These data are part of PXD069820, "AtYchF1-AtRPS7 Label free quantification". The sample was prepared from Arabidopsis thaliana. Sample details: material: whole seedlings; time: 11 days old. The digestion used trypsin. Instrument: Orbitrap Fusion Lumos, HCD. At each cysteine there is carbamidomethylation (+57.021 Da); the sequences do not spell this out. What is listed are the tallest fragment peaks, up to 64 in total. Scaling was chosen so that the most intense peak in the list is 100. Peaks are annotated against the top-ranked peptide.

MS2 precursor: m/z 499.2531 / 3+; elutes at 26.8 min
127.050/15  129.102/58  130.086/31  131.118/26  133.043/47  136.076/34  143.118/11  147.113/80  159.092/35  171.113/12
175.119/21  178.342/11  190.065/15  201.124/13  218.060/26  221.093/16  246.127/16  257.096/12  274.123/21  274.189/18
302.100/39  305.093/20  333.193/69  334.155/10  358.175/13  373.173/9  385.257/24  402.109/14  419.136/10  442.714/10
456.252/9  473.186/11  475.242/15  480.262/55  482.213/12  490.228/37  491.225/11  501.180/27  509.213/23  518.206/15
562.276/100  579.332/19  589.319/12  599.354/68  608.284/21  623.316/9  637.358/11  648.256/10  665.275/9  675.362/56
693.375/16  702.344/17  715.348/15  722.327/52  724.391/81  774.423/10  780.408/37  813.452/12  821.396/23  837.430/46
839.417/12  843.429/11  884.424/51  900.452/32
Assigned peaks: y(1) (175.119); y(3) (475.242); y(4) (562.276); y(5) (675.362); y(6) (774.423); b(5) (509.213); b(6) (608.284); b(7) (722.327); b(8) (821.396); imm W (159.092)
Match: AHNADVNVISWNR, 99%
PTMs: none
Molecular formula: C64H98N22O20
Precursor mass error: +3.1 ppm
Order taken from the database: A1-D5, W11-N12
Likely co-fragmented peptide: CGSNVFWK (2+), giving y(1) (147.113); b(2) (218.060); b(3) (305.093); y(2) (333.193); b(4) (419.136); y(3) (480.262); b(5) (518.206); y(4) (579.332); b(6) (665.275); y(5) (693.375); y(6) (780.408); y(7) (837.430)